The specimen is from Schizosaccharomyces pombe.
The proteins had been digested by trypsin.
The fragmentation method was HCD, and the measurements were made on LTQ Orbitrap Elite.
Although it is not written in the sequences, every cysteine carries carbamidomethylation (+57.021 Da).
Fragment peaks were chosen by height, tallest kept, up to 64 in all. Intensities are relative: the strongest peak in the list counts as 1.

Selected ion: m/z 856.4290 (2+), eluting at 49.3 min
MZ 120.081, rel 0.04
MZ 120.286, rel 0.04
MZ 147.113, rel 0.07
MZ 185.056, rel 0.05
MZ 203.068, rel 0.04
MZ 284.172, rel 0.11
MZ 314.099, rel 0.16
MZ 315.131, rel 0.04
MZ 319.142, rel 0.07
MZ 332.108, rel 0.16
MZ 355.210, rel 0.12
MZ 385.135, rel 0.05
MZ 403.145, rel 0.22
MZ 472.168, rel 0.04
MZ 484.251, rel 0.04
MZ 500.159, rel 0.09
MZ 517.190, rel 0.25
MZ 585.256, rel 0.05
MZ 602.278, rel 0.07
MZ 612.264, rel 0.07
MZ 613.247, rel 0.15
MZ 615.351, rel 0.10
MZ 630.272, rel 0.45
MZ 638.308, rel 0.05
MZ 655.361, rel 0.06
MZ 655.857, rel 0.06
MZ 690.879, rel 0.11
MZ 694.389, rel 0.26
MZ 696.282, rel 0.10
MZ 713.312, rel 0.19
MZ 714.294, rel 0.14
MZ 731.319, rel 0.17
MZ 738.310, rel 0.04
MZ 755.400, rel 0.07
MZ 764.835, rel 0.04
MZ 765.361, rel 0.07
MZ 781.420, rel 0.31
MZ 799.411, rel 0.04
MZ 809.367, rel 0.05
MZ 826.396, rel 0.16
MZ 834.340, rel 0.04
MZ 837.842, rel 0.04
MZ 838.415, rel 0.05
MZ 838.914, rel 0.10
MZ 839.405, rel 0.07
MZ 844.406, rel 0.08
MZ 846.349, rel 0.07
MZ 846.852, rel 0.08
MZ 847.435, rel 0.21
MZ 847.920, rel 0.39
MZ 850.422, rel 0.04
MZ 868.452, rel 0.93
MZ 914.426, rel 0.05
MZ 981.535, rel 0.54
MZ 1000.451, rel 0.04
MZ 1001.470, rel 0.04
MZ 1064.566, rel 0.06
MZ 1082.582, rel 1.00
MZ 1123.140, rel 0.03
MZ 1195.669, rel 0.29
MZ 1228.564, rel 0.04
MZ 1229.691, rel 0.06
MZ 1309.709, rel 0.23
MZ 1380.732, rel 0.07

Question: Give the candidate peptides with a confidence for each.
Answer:
1) DSEANLTISSPLEAHK (almost certain, 99%)

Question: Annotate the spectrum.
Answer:
mz,ion
147.113,y1
185.056,b2-18
203.068,b2
284.172,y2
314.099,b3-18
315.131,internal EAN
332.108,b3
355.210,y3
385.135,b4-18
403.145,b4
484.251,y4
500.159,b5-17
517.190,b5
602.278,a6
612.264,b6-18
613.247,b6-17
630.272,b6
655.361,y12^2
655.857,y12^2+i
690.879,y13^2
694.389,y6
713.312,b7-18
714.294,b7-17
731.319,b7
755.400,y14^2
781.420,y7
826.396,b8-18
844.406,b8
847.920,p-17^2
868.452,y8
981.535,y9
1000.451,b10-18
1064.566,y10-18
1082.582,y10
1195.669,y11
1309.709,y12

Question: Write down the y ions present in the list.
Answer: y1, y2, y3, y4, y6, y7, y8, y9, y10, y11, y12, y13 and y14.

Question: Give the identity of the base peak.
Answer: The peak at m/z 1082.582 comes from y10, that is, the last 10 residues (TISSPLEAHK), charge 1+.